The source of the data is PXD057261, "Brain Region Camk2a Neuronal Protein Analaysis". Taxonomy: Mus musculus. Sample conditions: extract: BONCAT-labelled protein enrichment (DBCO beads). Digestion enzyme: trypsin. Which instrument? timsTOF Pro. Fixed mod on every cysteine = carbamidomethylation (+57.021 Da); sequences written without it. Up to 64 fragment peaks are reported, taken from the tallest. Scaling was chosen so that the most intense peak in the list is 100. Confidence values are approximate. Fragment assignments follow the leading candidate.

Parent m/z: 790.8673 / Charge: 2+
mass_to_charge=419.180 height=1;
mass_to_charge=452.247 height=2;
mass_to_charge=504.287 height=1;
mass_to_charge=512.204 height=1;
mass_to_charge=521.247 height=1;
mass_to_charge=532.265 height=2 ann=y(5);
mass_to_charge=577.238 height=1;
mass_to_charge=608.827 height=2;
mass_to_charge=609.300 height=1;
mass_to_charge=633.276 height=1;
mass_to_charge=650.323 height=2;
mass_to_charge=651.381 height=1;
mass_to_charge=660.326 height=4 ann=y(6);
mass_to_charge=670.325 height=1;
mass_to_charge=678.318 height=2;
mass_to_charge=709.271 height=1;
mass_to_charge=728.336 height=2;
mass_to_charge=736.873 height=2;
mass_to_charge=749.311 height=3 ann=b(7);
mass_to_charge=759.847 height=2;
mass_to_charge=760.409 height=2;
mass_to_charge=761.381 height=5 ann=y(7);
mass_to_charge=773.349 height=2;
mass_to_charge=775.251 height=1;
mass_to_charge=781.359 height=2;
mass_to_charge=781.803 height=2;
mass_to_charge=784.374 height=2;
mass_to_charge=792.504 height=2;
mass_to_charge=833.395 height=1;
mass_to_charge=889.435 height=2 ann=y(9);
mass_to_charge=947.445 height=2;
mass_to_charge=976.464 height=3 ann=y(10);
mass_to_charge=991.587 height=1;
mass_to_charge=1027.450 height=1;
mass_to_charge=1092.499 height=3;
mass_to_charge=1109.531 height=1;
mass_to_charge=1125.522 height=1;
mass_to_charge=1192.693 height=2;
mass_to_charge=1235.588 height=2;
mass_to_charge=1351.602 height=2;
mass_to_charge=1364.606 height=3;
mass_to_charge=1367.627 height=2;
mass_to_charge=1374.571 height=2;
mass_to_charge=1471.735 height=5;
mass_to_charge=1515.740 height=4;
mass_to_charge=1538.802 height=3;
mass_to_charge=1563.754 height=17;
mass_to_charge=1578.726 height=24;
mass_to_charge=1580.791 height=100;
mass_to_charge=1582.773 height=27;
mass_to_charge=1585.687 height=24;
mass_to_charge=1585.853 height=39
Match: GELW(+3.99)DSGATQGQEAK
Certainty: very low
Alternatives: none found